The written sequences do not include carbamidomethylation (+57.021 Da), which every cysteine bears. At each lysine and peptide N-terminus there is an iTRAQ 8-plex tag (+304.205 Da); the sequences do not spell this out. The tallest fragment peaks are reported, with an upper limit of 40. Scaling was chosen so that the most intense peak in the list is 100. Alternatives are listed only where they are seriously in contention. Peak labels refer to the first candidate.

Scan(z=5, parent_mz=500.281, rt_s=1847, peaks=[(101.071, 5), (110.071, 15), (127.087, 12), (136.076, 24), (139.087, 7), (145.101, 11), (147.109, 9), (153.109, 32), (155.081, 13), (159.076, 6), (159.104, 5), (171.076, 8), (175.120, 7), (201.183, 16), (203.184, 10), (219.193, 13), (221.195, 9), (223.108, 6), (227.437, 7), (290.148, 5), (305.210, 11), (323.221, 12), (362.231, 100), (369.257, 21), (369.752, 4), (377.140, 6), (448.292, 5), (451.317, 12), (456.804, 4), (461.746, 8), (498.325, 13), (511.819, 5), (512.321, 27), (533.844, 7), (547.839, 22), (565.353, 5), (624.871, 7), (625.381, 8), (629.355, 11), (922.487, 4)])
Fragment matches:
| m/z | ion |
|---|---|
| 451.317 | y1 |
| 565.353 | y2 |
| 369.257 | b1²⁺ |
| 448.292 | b3²⁺ |
| 512.321 | b4²⁺ |
| 547.839 | b5²⁺ |
| 624.871 | b7²⁺ |
| 922.487 | b12-H2O²⁺ |
| 101.071 | Q immonium |
| 136.076 | Y immonium |
| 305.210 | cleaved tag |
Best candidate: KTGQAPGFSYTDANK
Posterior probability: 99%
PTMs: only the fixed ones; Matched intensity: 28%; From protein: Cytochrome c (CYCS, P62894); Protein's organism: Bos taurus; Residues whose order the peaks leave open: T2-G3, P6-G7, F8-A13

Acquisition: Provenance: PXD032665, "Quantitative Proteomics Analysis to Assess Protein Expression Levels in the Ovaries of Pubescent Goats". In terms of species, the sample is from Capra hircus. Sample details: strain: Anhui white goat; material: ovary; itraq mix: prepubertal and pubertal ovaries. Enzyme used for proteolysis: trypsin. Instrument used: Q Exactive HF.